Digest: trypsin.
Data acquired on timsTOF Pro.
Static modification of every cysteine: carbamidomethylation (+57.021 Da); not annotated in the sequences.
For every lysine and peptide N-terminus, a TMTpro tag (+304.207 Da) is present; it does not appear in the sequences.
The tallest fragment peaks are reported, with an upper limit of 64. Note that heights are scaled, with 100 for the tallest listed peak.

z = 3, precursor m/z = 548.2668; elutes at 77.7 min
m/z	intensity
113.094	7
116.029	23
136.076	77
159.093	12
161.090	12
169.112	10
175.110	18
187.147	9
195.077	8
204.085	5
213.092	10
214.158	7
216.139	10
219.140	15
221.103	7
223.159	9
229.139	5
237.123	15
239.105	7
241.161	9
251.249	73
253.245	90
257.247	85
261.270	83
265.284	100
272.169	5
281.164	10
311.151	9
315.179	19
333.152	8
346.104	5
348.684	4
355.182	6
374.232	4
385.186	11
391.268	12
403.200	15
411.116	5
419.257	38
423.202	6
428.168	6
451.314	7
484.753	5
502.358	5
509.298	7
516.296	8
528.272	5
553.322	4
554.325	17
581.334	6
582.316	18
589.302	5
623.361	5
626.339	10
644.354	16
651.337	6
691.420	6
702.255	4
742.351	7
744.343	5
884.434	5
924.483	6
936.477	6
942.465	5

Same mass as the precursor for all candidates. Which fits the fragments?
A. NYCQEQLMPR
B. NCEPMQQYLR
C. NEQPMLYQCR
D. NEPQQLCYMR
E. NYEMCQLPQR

A: NYCQEQLMPR. Match counts for b and y ions: 6 for A, 1 for B, 1 for C, 2 for D and 2 for E.

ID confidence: 90%
Labelled peaks: 136.08 (imm(Y)), 272.17 (y2), 419.26 (b1), 516.30 (y4), 554.33 (a2), 582.32 (b2), 644.35 (y5), 742.35 (b3), 884.43 (y7-NH3)